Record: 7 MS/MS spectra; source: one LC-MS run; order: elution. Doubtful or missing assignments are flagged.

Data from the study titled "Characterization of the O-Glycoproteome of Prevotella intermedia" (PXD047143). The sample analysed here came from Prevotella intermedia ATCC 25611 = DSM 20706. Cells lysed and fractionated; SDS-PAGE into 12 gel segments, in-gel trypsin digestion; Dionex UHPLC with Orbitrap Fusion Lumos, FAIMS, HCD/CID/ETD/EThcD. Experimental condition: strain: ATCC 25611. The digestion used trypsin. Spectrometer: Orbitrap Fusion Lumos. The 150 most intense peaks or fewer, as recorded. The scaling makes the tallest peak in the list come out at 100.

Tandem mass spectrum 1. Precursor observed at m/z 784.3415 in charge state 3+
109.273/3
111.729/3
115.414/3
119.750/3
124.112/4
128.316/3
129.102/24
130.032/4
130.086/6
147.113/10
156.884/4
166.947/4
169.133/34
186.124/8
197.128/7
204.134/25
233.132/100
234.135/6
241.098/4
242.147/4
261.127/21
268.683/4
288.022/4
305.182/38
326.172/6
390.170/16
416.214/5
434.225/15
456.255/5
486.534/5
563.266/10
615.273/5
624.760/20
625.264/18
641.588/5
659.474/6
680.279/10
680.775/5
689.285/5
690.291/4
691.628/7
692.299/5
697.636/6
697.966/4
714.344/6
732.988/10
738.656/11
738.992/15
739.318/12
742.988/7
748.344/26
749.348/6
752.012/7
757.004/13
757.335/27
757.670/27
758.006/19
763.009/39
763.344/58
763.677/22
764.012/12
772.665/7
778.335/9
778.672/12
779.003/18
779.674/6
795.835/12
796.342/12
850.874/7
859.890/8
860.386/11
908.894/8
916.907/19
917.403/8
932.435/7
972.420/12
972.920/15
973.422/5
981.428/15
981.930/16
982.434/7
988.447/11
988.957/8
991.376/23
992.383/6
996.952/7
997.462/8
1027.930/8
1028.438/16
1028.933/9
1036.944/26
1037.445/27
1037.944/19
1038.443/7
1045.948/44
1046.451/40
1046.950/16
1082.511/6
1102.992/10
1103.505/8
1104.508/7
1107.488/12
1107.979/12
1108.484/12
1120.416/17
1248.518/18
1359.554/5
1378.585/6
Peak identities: {"147.113": "y1", "204.134": "y2", "305.182": "y3", "434.225": "y4", "563.266": "y5", "748.344": "y7", "991.376": "y8", "1120.416": "y9", "1248.518": "y10", "624.760": "y10++", "689.285": "y11++", "795.835": "y13++", "859.890": "y14++", "916.907": "y15++", "981.428": "y16++", "1045.948": "y17++", "697.636": "y17+++", "261.127": "b2", "390.170": "b3", "129.102": "y1-H2O", "130.086": "y1-NH3", "186.124": "y2-H2O", "416.214": "y4-H2O", "1359.554": "y11-H2O", "680.279": "y11-H2O++", "850.874": "y14-H2O++", "972.420": "y16-H2O++", "1036.944": "y17-H2O++", "197.128": "b2-CH4SO", "326.172": "b3-CH4SO", "233.132": "a2", "763.009": "prec-CH4SO+++", "778.335": "prec-H2O+++", "456.255": "internal NKNV", "234.135": "a2 M+1", "625.264": "y10++ M+1", "680.775": "y11-H2O++ M+1", "697.966": "y17+++ M+1", "749.348": "y7 M+1", "763.344": "prec-CH4SO+++ M+1", "763.677": "prec-CH4SO+++ M+2", "764.012": "prec-CH4SO+++ M+3", "778.672": "prec-H2O+++ M+1", "779.003": "prec-H2O+++ M+2", "796.342": "y13++ M+1", "860.386": "y14++ M+1", "917.403": "y15++ M+1", "972.920": "y16-H2O++ M+1", "973.422": "y16-H2O++ M+2", "981.930": "y16++ M+1", "982.434": "y16++ M+2", "992.383": "y8 M+1", "1037.445": "y17-H2O++ M+1", "1037.944": "y17-H2O++ M+2", "1038.443": "y17-H2O++ M+3", "1046.451": "y17++ M+1", "1046.950": "y17++ M+2"}
Shortlist:
- M[Oxidation]IEENKNVEKEY[Phospho]GQEETGK | confident, 99%
Theoretical neutral mass: 2350.0036 Da | Precursor error: -0.4 ppm | Backbone bonds with an ion: 15 of 18 | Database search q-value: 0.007 | Order taken from the database: M1-I2, N7-V8, G13-Q14

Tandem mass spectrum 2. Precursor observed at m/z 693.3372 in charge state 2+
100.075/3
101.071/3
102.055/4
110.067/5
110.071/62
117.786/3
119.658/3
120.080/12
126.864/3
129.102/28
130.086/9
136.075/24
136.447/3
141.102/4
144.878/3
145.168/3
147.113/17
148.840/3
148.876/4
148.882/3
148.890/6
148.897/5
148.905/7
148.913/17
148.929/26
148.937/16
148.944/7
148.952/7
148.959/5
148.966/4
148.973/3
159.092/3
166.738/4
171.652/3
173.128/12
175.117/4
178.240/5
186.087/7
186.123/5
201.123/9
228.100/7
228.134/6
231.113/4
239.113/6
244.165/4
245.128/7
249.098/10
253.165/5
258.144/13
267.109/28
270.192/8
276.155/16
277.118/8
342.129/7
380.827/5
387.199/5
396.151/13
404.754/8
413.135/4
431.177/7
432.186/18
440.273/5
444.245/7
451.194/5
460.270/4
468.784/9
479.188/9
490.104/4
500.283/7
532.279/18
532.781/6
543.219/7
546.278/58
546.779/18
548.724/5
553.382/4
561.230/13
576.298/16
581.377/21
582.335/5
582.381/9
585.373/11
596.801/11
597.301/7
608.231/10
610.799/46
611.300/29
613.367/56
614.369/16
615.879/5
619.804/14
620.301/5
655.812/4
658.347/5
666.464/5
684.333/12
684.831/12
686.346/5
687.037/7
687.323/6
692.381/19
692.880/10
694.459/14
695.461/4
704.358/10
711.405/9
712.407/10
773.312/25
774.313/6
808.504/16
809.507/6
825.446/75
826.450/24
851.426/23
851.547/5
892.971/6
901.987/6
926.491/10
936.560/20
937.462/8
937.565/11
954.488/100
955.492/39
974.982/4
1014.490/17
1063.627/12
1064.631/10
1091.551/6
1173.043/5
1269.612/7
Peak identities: {"432.186": "y3", "561.230": "y4", "773.312": "y6", "387.199": "b3", "500.283": "b4", "613.367": "b5", "825.446": "b7", "954.488": "b8", "1091.551": "b9", "546.278": "b9++", "610.799": "b10++", "277.118": "y2-H2O", "543.219": "y4-H2O", "937.462": "b8-NH3", "585.373": "a5", "926.491": "a8", "684.333": "prec-H2O++", "239.113": "internal EH-CO", "249.098": "internal EH-H2O", "267.109": "internal EH", "342.129": "internal PDE", "396.151": "internal EHE", "479.188": "internal PDEH", "608.231": "internal PDEHE", "102.055": "imm(E)", "110.071": "imm(H)", "120.080": "imm(F)", "546.779": "b9++ M+1", "611.300": "b10++ M+1", "614.369": "b5 M+1", "684.831": "prec-H2O++ M+1", "774.313": "y6 M+1", "826.450": "b7 M+1", "955.492": "b8 M+1"}
Shortlist:
- RTEIIPDEHEF | confident, 99%
Theoretical neutral mass: 1384.6623 Da | Precursor error: -1.8 ppm | Backbone bonds with an ion: 7 of 10 | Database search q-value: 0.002 | Order taken from the database: R1-E3, P6-D7

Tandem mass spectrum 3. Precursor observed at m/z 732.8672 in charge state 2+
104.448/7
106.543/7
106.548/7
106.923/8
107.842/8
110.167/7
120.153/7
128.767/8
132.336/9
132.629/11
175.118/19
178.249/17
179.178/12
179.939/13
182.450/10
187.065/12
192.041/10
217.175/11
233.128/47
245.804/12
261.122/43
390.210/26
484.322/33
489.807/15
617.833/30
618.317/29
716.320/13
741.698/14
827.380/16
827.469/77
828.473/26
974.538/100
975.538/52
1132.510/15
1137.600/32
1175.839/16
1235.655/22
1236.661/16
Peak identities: {"175.118": "y1", "484.322": "y4", "827.469": "y7", "974.538": "y8", "1137.600": "y9", "617.833": "y10++", "233.128": "internal PY-CO", "261.122": "internal PY", "828.473": "y7 M+1", "975.538": "y8 M+1"}
Shortlist:
- NDPYFSQQPIVR as its M+1 isotope | confident, 99%
Theoretical neutral mass: 1462.7205 Da | Backbone bonds with an ion: 6 of 11 | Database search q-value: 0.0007 | Order taken from the database: N1-D2, S6-Q8, P9-V11

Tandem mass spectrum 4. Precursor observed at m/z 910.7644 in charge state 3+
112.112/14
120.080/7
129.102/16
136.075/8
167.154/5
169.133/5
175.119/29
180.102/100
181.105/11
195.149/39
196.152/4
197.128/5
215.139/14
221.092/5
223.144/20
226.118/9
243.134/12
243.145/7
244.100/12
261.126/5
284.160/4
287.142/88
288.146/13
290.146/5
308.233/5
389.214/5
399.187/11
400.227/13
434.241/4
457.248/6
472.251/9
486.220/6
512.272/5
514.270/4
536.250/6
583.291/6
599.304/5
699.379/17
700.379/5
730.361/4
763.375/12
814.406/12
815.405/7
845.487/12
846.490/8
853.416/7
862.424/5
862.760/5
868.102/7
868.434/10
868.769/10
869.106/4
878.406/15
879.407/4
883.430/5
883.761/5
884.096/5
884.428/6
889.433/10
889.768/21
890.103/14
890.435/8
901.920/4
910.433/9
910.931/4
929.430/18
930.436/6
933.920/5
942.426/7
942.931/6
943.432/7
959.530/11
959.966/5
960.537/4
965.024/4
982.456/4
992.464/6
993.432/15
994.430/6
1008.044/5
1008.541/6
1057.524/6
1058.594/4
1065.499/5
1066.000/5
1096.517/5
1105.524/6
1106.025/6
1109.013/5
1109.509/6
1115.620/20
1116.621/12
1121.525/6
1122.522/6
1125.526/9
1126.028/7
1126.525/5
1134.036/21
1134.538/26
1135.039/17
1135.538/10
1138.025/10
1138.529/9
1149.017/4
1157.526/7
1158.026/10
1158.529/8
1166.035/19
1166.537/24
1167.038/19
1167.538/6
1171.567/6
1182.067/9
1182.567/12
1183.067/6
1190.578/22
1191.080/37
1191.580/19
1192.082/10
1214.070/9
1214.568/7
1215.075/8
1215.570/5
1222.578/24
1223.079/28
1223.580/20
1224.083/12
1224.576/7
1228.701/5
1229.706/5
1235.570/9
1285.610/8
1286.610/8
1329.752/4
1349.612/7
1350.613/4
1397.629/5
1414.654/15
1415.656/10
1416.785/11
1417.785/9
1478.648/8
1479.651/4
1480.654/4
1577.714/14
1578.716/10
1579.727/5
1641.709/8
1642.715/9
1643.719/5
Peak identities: {"175.119": "y1", "290.146": "y2", "389.214": "y3", "536.250": "y4", "763.375": "y6", "878.406": "y7", "993.432": "y8", "1121.525": "y9", "1235.570": "y10", "1349.612": "y11", "1478.648": "y12", "1641.709": "y13", "942.426": "y15++", "1065.499": "y17++", "1109.013": "y18++", "1166.035": "y20++", "1222.578": "y21++", "287.142": "b2", "400.227": "b3", "457.248": "b4", "514.270": "b5", "472.251": "y4-CH4SO", "699.379": "y6-CH4SO", "814.406": "y7-CH4SO", "929.430": "y8-CH4SO", "1057.524": "y9-CH4SO", "1171.567": "y10-CH4SO", "1285.610": "y11-CH4SO", "1414.654": "y12-CH4SO", "1577.714": "y13-CH4SO", "910.433": "y15-CH4SO++", "933.920": "y15-NH3++", "1134.036": "y20-CH4SO++", "1157.526": "y20-NH3++", "1190.578": "y21-CH4SO++", "1214.070": "y21-NH3++", "583.291": "b6-H2O", "730.361": "b7-H2O", "889.433": "prec-CH4SO+++", "120.080": "imm(F)", "136.075": "imm(Y)", "288.146": "b2 M+1", "700.379": "y6-CH4SO M+1", "815.405": "y7-CH4SO M+1", "879.407": "y7 M+1", "889.768": "prec-CH4SO+++ M+1", "890.103": "prec-CH4SO+++ M+2", "890.435": "prec-CH4SO+++ M+3", "910.931": "y15-CH4SO++ M+1", "930.436": "y8-CH4SO M+1", "942.931": "y15++ M+1", "943.432": "y15++ M+2", "994.430": "y8 M+1", "1066.000": "y17++ M+1", "1109.509": "y18++ M+1", "1122.522": "y9 M+1", "1134.538": "y20-CH4SO++ M+1", "1135.039": "y20-CH4SO++ M+2", "1135.538": "y20-CH4SO++ M+3", "1158.026": "y20-NH3++ M+1", "1158.529": "y20-NH3++ M+2", "1166.537": "y20++ M+1", "1167.038": "y20++ M+2", "1167.538": "y20++ M+3", "1191.080": "y21-CH4SO++ M+1", "1191.580": "y21-CH4SO++ M+2", "1192.082": "y21-CH4SO++ M+3", "1214.568": "y21-NH3++ M+1", "1215.075": "y21-NH3++ M+2", "1215.570": "y21-NH3++ M+3", "1223.079": "y21++ M+1", "1223.580": "y21++ M+2", "1224.083": "y21++ M+3", "1286.610": "y11-CH4SO M+1", "1350.613": "y11 M+1", "1415.656": "y12-CH4SO M+1", "1479.651": "y12 M+1", "1480.654": "y12 M+2", "1578.716": "y13-CH4SO M+1", "1579.727": "y13-CH4SO M+2", "1642.715": "y13 M+1", "1643.719": "y13 M+2"}
Shortlist:
- [Acetyl]-IMLGGSFVNKYENNKDDNIM[Oxidation]VDR | probable, 85%
Theoretical neutral mass: 2729.2789 Da | Precursor error: -2.8 ppm | Backbone bonds with an ion: 18 of 22 | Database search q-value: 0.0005 | Order taken from the database: I1-M2, F7-V8, N9-K10, N18-I19

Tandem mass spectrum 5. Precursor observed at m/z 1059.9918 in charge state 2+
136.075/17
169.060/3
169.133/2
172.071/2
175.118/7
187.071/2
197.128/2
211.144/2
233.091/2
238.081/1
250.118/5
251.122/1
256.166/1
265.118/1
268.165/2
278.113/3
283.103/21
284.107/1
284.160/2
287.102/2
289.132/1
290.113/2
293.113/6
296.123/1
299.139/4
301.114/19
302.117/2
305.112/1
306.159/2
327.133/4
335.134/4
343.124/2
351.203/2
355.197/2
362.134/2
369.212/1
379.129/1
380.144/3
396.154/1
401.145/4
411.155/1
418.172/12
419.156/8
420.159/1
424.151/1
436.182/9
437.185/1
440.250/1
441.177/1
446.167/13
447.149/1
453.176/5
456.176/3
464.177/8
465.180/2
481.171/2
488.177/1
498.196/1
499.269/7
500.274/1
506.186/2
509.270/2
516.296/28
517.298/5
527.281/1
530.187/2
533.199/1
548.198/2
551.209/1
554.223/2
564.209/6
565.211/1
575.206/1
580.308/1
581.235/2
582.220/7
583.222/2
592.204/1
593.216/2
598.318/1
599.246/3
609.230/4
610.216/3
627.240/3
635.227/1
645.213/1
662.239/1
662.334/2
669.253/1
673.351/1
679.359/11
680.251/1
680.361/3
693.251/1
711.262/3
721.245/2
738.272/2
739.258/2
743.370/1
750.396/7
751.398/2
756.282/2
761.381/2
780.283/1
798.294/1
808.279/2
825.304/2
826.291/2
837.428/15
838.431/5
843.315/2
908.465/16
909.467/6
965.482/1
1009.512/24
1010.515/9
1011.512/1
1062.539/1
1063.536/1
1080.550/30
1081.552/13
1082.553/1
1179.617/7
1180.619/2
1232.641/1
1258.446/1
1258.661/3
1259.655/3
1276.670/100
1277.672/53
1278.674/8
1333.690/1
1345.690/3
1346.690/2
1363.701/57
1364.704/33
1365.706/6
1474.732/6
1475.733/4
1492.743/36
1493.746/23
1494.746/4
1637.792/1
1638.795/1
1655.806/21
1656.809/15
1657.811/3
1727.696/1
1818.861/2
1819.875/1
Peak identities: {"175.118": "y1", "306.159": "y2", "516.296": "y4", "679.359": "y5", "750.396": "y6", "837.428": "y7", "908.465": "y8", "1009.512": "y9", "1080.550": "y10", "1179.617": "y11", "1276.670": "y12", "1363.701": "y13", "1492.743": "y14", "1655.806": "y15", "1818.861": "y16", "187.071": "b2", "301.114": "b3", "464.177": "b4", "627.240": "b5", "756.282": "b6", "843.315": "b7", "289.132": "y2-NH3", "499.269": "y4-NH3", "662.334": "y5-NH3", "1062.539": "y10-H2O", "1258.661": "y12-H2O", "1345.690": "y13-H2O", "673.351": "y13-H2O++", "1474.732": "y14-H2O", "1637.792": "y15-H2O", "1638.795": "y15-NH3", "169.060": "b2-H2O", "283.103": "b3-H2O", "446.167": "b4-H2O", "447.149": "b4-NH3", "609.230": "b5-H2O", "610.216": "b5-NH3", "738.272": "b6-H2O", "739.258": "b6-NH3", "825.304": "b7-H2O", "826.291": "b7-NH3", "436.182": "a4", "599.246": "a5", "169.133": "internal PV-CO", "172.071": "internal GN", "197.128": "internal PV", "211.144": "internal PL", "250.118": "internal NY-CO", "265.118": "internal YE-CO", "268.165": "internal PVA", "278.113": "internal NY", "284.160": "internal SPV", "293.113": "internal YE", "299.139": "internal YY-CO", "327.133": "internal YY", "335.134": "internal GNY", "355.197": "internal SPVA", "362.134": "internal YES-H2O", "369.212": "internal PVAT", "380.144": "internal YES", "440.250": "internal PVATA", "441.177": "internal NYY", "456.176": "internal YYE", "498.196": "internal GNYY", "527.281": "internal PVATAS", "136.075": "imm(Y)", "251.122": "internal NY-CO M+1", "284.107": "b3-H2O M+1", "302.117": "b3 M+1", "437.185": "a4 M+1", "465.180": "b4 M+1", "500.274": "y4-NH3 M+1", "517.298": "y4 M+1", "680.361": "y5 M+1", "751.398": "y6 M+1", "838.431": "y7 M+1", "909.467": "y8 M+1", "1010.515": "y9 M+1", "1011.512": "y9 M+2", "1063.536": "y10-H2O M+1", "1081.552": "y10 M+1", "1082.553": "y10 M+2", "1180.619": "y11 M+1", "1259.655": "y12-H2O M+1", "1277.672": "y12 M+1", "1278.674": "y12 M+2", "1346.690": "y13-H2O M+1", "1364.704": "y13 M+1", "1365.706": "y13 M+2", "1475.733": "y14-H2O M+1", "1493.746": "y14 M+1", "1494.746": "y14 M+2", "1656.809": "y15 M+1", "1657.811": "y15 M+2", "1819.875": "y16 M+1"}
Shortlist:
- EGNYYESPVATASAYPLMR | confident, 99%
Theoretical neutral mass: 2117.9728 Da | Precursor error: -1.8 ppm | Backbone bonds with an ion: 16 of 18 | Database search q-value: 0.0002 | Order taken from the database: E1-G2, P16-L17

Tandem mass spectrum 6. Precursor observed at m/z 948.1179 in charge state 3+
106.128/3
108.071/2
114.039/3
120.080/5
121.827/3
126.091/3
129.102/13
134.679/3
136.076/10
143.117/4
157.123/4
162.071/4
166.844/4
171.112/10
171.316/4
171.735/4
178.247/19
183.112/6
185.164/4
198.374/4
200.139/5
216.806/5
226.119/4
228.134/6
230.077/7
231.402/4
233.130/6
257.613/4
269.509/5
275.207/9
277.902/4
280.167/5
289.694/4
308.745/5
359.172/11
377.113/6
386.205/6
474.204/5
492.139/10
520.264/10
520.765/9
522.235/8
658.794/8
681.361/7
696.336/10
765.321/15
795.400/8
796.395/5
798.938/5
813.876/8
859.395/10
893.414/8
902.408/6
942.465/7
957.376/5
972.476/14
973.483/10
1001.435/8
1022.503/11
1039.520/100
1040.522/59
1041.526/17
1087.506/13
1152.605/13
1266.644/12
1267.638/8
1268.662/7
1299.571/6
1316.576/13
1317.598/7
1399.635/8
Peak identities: {"275.207": "y2", "681.361": "y5", "795.400": "y6", "942.465": "y7", "1039.520": "y8", "520.264": "y8++", "1152.605": "y9", "1266.644": "y10", "171.112": "b1", "386.205": "b3", "696.336": "b5", "859.395": "b6", "972.476": "b7", "1087.506": "b8", "1316.576": "b10", "658.794": "b10++", "902.408": "b14++", "129.102": "y1-H2O", "1022.503": "y8-NH3", "893.414": "b14-H2O++", "143.117": "a1", "200.139": "internal IN-CO", "228.134": "internal IN", "230.077": "internal DN", "359.172": "internal PFN", "377.113": "internal NDM[Oxidation]", "474.204": "internal YFY", "492.139": "internal DNDM[Oxidation]", "522.235": "internal PFNY", "765.321": "internal PFNYQD", "120.080": "imm(F)", "136.076": "imm(Y)", "520.765": "y8++ M+1", "973.483": "b7 M+1", "1040.522": "y8 M+1", "1041.526": "y8 M+2", "1267.638": "y10 M+1"}
Shortlist:
- [Acetyl]-KSQYFYIDNDM[Oxidation]INIPFNYQDKK | likely, 75%

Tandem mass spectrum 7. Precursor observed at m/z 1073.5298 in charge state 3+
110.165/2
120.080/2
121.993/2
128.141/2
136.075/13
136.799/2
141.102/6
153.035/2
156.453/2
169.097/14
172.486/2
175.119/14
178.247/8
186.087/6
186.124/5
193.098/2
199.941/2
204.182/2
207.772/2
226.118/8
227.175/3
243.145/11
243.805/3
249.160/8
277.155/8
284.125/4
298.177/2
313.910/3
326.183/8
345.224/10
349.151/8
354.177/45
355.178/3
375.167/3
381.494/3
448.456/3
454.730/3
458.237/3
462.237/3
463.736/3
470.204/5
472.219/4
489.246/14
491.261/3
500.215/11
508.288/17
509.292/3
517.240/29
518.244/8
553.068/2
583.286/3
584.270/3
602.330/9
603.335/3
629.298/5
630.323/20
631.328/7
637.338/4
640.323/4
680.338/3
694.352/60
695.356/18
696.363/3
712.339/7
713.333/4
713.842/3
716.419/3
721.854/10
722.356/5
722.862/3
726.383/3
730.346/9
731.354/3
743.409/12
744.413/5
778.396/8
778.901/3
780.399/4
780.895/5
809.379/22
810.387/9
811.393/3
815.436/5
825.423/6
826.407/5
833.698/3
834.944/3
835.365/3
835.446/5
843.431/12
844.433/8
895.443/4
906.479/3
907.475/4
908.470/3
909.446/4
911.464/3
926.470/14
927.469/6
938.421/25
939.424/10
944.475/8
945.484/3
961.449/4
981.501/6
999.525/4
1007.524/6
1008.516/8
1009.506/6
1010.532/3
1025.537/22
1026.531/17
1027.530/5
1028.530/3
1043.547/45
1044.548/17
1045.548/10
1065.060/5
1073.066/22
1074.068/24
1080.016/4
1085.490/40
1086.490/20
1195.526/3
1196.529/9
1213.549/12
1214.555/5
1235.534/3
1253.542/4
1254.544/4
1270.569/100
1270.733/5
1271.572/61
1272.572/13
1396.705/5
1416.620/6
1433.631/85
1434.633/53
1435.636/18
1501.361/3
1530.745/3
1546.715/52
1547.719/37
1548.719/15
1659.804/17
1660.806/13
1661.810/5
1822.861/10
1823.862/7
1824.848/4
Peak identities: {"175.119": "y1", "345.224": "y3", "508.288": "y4", "694.352": "y6", "809.379": "y7", "938.421": "y8", "1085.490": "y9", "1213.549": "y10", "1270.569": "y11", "1433.631": "y12", "1546.715": "y13", "1659.804": "y14", "1822.861": "y15", "458.237": "b4", "629.298": "b6", "730.346": "b7", "843.431": "b8", "944.475": "b9", "1043.547": "b10", "1396.705": "b14", "780.399": "b15++", "491.261": "y4-NH3", "1195.526": "y10-H2O", "1196.529": "y10-NH3", "1253.542": "y11-NH3", "1080.016": "y19-NH3++", "326.183": "b3-H2O", "712.339": "b7-H2O", "825.423": "b8-H2O", "826.407": "b8-NH3", "926.470": "b9-H2O", "463.736": "b9-H2O++", "1025.537": "b10-H2O", "815.436": "a8", "141.102": "internal PA-CO", "169.097": "internal PA", "186.087": "internal GQ", "226.118": "internal PAG", "227.175": "internal IL", "243.145": "internal KN", "249.160": "internal YI-CO", "277.155": "internal YI", "298.177": "internal TVP", "349.151": "internal GQY", "354.177": "internal PAGQ", "462.237": "internal GQYI", "517.240": "internal PAGQY", "630.323": "internal PAGQYI", "120.080": "imm(F)", "136.075": "imm(Y)", "355.178": "internal PAGQ M+1", "509.292": "y4 M+1", "518.244": "internal PAGQY M+1", "631.328": "internal PAGQYI M+1", "695.356": "y6 M+1", "696.363": "y6 M+2", "731.354": "b7 M+1", "780.895": "b15++ M+1", "810.387": "y7 M+1", "811.393": "y7 M+2", "844.433": "b8 M+1", "927.469": "b9-H2O M+1", "939.424": "y8 M+1", "945.484": "b9 M+1", "1044.548": "b10 M+1", "1045.548": "b10 M+2", "1086.490": "y9 M+1", "1214.555": "y10 M+1", "1254.544": "y11-NH3 M+1", "1271.572": "y11 M+1", "1272.572": "y11 M+2", "1434.633": "y12 M+1", "1435.636": "y12 M+2", "1547.719": "y13 M+1", "1548.719": "y13 M+2", "1660.806": "y14 M+1", "1661.810": "y14 M+2", "1823.862": "y15 M+1"}
Shortlist:
- [Carbamidomethyl]-GTKNGNTITVPAGQYILYGQFEDGEYGIR | possible, 40%
- GTK[Carbamidomethyl]NGNTITVPAGQYILYGQFEDGEYGIR | unlikely, 35%
The peaks do not settle the modification site.